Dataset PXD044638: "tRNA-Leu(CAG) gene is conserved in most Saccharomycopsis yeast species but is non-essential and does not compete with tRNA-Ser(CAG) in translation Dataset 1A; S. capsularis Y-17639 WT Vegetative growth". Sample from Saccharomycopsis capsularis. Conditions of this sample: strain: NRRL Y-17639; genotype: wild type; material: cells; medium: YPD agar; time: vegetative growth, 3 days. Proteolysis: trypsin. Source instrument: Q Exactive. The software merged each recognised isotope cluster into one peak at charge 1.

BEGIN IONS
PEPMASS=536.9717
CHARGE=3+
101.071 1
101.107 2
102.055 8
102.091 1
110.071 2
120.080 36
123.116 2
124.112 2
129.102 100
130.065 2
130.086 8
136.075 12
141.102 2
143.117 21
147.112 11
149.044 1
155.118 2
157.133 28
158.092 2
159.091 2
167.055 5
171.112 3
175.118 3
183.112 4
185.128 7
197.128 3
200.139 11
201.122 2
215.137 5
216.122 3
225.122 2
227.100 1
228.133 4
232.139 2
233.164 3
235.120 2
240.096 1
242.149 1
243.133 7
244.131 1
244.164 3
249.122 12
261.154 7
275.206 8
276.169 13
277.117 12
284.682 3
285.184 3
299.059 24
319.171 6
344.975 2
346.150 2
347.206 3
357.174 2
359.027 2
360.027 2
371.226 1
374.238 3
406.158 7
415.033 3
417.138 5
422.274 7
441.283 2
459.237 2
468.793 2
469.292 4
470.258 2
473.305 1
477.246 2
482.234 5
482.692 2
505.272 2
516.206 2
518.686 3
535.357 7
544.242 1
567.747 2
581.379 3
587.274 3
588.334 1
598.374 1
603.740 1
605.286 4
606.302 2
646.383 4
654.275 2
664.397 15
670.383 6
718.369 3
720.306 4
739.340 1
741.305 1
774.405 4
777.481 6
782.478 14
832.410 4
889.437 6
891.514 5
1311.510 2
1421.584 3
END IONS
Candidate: AKFEELNIELFKK, probability 0.99
Modified residues: none
Elemental formula: C76H121N17O21
Calculated mass: 1607.8923 Da
Mass error: +0.6 ppm
Bond coverage: 10 of 12
Protein: Endoplasmic reticulum chaperone BIP (DASC09_044940, A0AAV5QRU0)
Residues: 339-351
Order taken from the database: A1-K2
Interpreted peaks:
| m/z | ion |
|---|---|
| 147.112 | y1 |
| 275.206 | y2 |
| 422.274 | y3 |
| 535.357 | y4 |
| 664.397 | y5 |
| 777.481 | y6 |
| 891.514 | y7 |
| 200.139 | b2 |
| 347.206 | b3 |
| 605.286 | b5 |
| 718.369 | b6 |
| 832.410 | b7 |
| 129.102 | y1-18 |
| 130.086 | y1-17 |
| 646.383 | y5-18 |
| 183.112 | b2-17 |
| 587.274 | b5-18 |
| 357.174 | int. ELN |
| 406.158 | int. FEE |
| 470.258 | int. ELNI |
| 101.107 | K immonium |
| 102.055 | E immonium |
| 120.080 | F immonium |